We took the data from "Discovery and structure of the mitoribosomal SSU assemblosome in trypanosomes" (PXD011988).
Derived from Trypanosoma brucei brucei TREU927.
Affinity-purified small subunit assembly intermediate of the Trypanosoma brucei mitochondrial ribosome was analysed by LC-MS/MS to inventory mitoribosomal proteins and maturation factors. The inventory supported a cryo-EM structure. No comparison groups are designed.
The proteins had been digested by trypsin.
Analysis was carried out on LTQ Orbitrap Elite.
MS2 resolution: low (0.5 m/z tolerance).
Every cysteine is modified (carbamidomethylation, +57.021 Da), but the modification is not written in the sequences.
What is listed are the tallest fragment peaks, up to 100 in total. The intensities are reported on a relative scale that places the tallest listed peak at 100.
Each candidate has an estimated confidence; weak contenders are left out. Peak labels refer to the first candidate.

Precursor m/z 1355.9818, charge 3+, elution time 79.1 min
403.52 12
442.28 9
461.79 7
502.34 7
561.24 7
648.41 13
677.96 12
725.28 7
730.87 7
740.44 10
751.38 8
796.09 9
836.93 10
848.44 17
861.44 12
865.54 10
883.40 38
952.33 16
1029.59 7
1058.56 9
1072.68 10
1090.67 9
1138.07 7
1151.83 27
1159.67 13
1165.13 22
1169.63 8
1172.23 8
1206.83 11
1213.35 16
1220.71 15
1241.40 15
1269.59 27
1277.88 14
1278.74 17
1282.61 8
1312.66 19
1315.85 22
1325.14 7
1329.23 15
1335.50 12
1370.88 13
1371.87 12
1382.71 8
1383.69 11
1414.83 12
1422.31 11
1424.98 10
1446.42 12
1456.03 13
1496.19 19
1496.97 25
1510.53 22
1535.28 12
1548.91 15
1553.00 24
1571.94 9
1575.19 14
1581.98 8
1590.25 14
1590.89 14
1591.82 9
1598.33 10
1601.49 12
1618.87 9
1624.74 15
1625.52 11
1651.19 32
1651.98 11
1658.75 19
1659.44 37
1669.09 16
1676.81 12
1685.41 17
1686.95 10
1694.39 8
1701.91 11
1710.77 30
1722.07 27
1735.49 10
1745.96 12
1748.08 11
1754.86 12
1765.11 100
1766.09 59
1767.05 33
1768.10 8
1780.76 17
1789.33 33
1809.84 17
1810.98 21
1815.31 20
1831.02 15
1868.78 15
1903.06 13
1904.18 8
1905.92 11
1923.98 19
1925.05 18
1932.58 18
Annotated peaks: 648.41 [y7], 848.44 [y9], 1370.88 [y13], 1765.11 [y17], 883.40 [y17++], 1165.13 [y22++], 1590.25 [y29++], 1658.75 [y30++], 1903.06 [y34++], 751.38 [b6], 1382.71 [b11], 1624.74 [b13], 1923.98 [b16], 1151.83 [b19++], 1422.31 [b24++], 1169.63 [b30+++], 1789.33 [b31++], 1748.08 [y17-NH3], 1905.92 [b16-H2O], 1371.87 [y13 isotope], 1766.09 [y17 isotope], 1925.05 [b16 isotope]
Leading candidate: NFWMTAHCGNYIELADLQHPPSIFFLDTVSATGQGK (0.90)
Formula: C184H269N47O54S2; Error: +1.1 ppm; Explained intensity: 31%; Bonds covered: 14 of 35; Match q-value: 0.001; Protein: Uncharacterized protein (Tb11.01.6620, Q381T7)